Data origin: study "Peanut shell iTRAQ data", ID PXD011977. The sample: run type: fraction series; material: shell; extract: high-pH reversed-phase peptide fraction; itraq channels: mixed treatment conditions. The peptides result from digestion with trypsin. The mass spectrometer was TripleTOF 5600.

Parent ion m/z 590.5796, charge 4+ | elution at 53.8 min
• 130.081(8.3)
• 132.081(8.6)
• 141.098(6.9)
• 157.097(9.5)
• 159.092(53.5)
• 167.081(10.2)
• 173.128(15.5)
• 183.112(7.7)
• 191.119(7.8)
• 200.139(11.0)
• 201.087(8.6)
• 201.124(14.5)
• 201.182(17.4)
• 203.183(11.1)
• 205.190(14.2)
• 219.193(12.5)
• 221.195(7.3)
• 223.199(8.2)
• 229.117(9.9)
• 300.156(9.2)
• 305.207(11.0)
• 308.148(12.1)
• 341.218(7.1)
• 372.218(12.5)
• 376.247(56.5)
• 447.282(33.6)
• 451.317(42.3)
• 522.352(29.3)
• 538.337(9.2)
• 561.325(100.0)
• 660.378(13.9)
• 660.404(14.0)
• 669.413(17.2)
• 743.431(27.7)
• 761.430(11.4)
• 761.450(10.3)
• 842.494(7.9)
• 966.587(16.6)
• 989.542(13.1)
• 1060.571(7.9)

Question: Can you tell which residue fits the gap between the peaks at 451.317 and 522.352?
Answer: Between the peaks lies a gap of 71.035, matching alanine (A), for which the residue mass is 71.037.

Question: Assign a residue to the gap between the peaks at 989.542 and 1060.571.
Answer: Peak-to-peak difference 71.029; matches alanine (A), residue mass 71.037.

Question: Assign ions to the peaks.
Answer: 451.317: y1 +K(+304.21), 522.352: y2 +A, 669.413: y3 +F, 966.587: y6 +PSL, 376.247: b1 +(+304.21)-A, 447.282: b2 +A, 561.325: b3 +N, 660.404: b4 +V, 761.450: b5 +T, 989.542: b7 +VE, 1060.571: b8 +A, 743.431: b5-H2O, 842.494: b6-H2O, 173.128: VT-CO internal, 183.112: VT-H2O internal, 201.087: EA internal, 201.124: VT internal, 229.117: VE internal, 300.156: VEA internal, 159.092: imm(W)

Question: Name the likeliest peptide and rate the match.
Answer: (+304.21)-AANVTVEAFWPSLFAK(+304.21)
Probability: 99%

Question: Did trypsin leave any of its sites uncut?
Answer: Missed cleavages: none.

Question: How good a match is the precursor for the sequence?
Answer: Computed m/z 590.5872, giving -12.9 ppm error.

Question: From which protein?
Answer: 60S acidic ribosomal protein (Ahy_A10g048965, A0A445B6A4), residues 33 to 48.

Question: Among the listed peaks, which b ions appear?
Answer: b1, b2, b3, b4, b5, b7 and b8.